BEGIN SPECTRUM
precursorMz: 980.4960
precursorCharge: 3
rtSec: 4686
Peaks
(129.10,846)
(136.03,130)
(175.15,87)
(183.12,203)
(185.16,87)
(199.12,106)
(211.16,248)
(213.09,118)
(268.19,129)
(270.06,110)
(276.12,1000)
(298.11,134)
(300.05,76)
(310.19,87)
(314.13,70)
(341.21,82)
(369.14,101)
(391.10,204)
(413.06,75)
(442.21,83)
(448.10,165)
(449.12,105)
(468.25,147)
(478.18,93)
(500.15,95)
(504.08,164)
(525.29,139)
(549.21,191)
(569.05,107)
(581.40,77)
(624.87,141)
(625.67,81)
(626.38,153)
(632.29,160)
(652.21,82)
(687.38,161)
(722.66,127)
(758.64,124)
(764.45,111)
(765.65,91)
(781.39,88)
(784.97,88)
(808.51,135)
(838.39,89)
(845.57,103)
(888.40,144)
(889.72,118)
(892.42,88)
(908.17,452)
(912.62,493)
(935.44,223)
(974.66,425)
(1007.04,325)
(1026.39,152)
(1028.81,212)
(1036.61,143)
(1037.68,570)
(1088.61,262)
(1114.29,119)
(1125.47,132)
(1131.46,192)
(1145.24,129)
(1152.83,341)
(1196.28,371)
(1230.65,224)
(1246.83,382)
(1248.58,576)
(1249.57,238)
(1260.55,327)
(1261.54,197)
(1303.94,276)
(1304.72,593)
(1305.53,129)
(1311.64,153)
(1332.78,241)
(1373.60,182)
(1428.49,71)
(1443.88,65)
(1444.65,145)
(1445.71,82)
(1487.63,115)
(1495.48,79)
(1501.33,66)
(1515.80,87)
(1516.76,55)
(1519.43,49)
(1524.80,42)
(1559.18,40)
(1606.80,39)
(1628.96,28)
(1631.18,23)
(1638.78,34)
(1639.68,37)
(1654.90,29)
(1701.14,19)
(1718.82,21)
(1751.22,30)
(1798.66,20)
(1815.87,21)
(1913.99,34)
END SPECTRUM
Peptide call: GFKDTSQYVVGELAALENEQKQIDTR - 0.99
Modified residues: none | Chemical formula: C127H203N35O45 | Precursor mass error: -0.4 ppm | Matched intensity: 48% | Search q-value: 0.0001
Matched peaks:
ion	m/z
immonium Y	136.03
y1	175.15
y2	276.12
y3	391.10
b4	448.10
y4	504.08
b5	549.21
y5	632.29
y11^2+	687.38
y13^2+	758.64
y7	888.40
y16^2+	908.17
y24^3+	912.62
precursor-H2O^3+	974.66
y18^2+	1007.04
b9 or b19^2+	1026.39
y19^2+	1088.61
b10	1125.47
y9	1131.46
y20^2+	1152.83
y21^2+	1196.28
y22^2+	1246.83
y10	1260.55
y10 iso1	1261.54
y23^2+	1303.94
b12	1311.64
b24^2+	1332.78
y11	1373.60
y12	1444.65
y12 iso1	1445.71
b14	1495.48
y13	1515.80
y13 iso1	1516.76
y14	1628.96
y17	1913.99

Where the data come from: The sample derives from Mus musculus. The proteins were cleaved with trypsin. Fragmentation: HCD; instrument: Orbitrap Fusion. Fragment masses are of low resolution, good to about 0.5 m/z.